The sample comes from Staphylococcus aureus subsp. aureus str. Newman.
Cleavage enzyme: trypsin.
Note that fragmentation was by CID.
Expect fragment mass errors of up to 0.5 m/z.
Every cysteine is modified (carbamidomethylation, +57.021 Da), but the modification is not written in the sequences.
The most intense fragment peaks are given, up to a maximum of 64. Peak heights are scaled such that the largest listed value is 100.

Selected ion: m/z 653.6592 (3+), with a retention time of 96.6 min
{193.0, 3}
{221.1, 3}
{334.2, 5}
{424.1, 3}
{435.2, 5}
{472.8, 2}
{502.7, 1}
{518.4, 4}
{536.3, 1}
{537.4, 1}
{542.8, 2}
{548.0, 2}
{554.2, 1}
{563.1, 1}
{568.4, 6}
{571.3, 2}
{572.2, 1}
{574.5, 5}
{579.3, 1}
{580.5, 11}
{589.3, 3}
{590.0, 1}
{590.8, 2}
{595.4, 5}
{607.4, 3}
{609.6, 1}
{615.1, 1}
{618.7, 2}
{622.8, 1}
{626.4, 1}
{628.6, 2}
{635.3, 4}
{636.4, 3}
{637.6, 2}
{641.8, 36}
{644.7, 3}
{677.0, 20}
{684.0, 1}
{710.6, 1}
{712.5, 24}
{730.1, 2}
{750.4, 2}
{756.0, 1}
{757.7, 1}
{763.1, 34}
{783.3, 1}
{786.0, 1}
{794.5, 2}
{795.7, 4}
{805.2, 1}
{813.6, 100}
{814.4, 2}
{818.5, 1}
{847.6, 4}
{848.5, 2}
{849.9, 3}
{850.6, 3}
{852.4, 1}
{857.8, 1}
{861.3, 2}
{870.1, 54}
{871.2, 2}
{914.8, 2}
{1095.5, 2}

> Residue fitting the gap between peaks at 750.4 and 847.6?
That is a gap of 97.2, so it matches proline (P) (residue mass 97.1).

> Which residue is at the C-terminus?
R, that is, arginine.

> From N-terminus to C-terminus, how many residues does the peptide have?
A total of 16 residues.

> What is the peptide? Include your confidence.
1. GYITTAYENVPLWHER(+10) (confident)

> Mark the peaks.
193.0 → a2
221.1 → b2
334.2 → b3
435.2 → b4
518.4 → b5-H2O
548.0 → b10-H2O^2
580.5 → y14^3
589.3 → b6-H2O
595.4 → y9^2
607.4 → b6
677.0 → y10^2
712.5 → y11^2
750.4 → y5
763.1 → y12^2
813.6 → y13^2
847.6 → y6
848.5 → y6 M+1
870.1 → y14^2

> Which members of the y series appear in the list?
y5, y6, y9, y10, y11, y12, y13 and y14.

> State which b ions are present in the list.
b2, b3, b4 and b6.

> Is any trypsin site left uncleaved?
No site was missed.